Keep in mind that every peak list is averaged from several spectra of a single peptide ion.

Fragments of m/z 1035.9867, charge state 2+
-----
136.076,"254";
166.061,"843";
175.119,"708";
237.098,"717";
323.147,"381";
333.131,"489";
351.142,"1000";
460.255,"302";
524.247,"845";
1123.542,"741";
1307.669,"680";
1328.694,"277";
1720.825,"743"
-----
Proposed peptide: [+27.9949]-HANPC[+57.0215]GVAIGNSILDAYDR
Reliability: 90%
Molecular formula: C87H135N27O30S
Calculated monoisotopic mass: 2069.9589 Da
Backbone bonds with an ion: 7 of 18
From protein: Bifunctional purine biosynthesis protein PurH (purH, P15639)
Position in protein: 288-306
Species: Escherichia coli
Peak labels:
| m/z | ion |
|---|---|
| 136.076 | imm(Y) |
| 166.061 | b1 |
| 175.119 | y1 |
| 237.098 | b2 |
| 323.147 | a3 |
| 333.131 | b3-H2O |
| 351.142 | b3 |
| 524.247 | y4 |
| 1123.542 | y10 |
| 1307.669 | y12 |
| 1720.825 | y16 |

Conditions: The analysed material came from Escherichia coli. Spectra were acquired by HCD fragmentation.